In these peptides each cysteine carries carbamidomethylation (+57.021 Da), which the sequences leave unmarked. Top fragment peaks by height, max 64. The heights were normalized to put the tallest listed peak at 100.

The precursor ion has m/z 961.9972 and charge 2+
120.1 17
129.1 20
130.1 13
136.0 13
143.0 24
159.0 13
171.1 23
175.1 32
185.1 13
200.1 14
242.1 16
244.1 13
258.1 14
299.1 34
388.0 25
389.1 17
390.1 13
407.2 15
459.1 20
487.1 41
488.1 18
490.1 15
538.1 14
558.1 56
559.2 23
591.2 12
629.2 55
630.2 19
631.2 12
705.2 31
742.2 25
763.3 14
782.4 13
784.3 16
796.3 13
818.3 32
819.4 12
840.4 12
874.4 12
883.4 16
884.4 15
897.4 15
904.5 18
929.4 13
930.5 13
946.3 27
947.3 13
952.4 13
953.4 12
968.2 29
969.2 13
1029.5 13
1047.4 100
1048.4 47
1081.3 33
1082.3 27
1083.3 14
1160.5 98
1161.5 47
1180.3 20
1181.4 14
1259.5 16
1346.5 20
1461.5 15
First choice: GLQYDSVITQLNTSLDR
P(correct): 0.99
Chemical formula: C82H135N23O30; Calculated monoisotopic mass: 1921.9745 Da; Precursor mass error: +2.8 ppm; Cleavages seen: 13 of 16; Source protein: NADP-dependent oxidoreductase domain-containing protein (A0A913Y5K4); Location: 78-94; Taxon: Exaiptasia diaphana; Order not shown by the fragments: G1-L2, S14-D16
Matched peaks:
m/z 1047.4: y9
m/z 1160.5: y10
m/z 1161.5: y10 M+1
m/z 1048.4: y9 M+1
m/z 299.1: b3
m/z 818.3: y7
m/z 175.1: y1
m/z 705.2: y6
m/z 946.3: y8
m/z 143.0: a2
m/z 171.1: b2
m/z 1346.5: y12
m/z 1259.5: y11
m/z 490.1: y4
m/z 1461.5: y13
m/z 763.3: b7
m/z 136.0: Y immonium
m/z 1029.5: y9-H2O
m/z 947.3: y8 M+1
m/z 929.4: y8-NH3
m/z 819.4: y7 M+1
m/z 591.2: y5

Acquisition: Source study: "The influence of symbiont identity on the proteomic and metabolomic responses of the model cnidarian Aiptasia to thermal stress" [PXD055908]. Sampled organism(s): Exaiptasia diaphana. Sample details: material: host tissue fraction (symbionts removed). Digest: trypsin. Instrument: Orbitrap Fusion Lumos, HCD. Fragment m/z values are accurate only to about 0.5.